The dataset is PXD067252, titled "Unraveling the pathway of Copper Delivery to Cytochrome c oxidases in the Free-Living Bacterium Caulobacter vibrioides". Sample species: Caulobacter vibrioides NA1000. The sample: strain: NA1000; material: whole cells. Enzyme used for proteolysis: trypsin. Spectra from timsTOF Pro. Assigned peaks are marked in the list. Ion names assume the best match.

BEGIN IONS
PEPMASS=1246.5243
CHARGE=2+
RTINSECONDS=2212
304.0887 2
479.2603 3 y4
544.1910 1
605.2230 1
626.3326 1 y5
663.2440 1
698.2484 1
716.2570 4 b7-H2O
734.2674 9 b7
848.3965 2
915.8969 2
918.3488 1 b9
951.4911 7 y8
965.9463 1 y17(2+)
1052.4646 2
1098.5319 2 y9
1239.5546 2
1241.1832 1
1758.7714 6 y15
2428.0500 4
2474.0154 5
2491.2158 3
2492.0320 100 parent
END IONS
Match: EEMGDTAPSM(+15.99)EEAM(+15.99)PEVFGQFK
Confidence: 0.90
Modified residues: oxidation on M10 and oxidation on M14
Molecular formula: C105H158N24O40S3
Monoisotopic mass: 2491.0229 Da
Precursor mass error: +4.5 ppm
Bonds covered: 7 of 21
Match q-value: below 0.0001
Protein's organism: Caulobacter vibrioides
Neutral mass: 2491.034 Da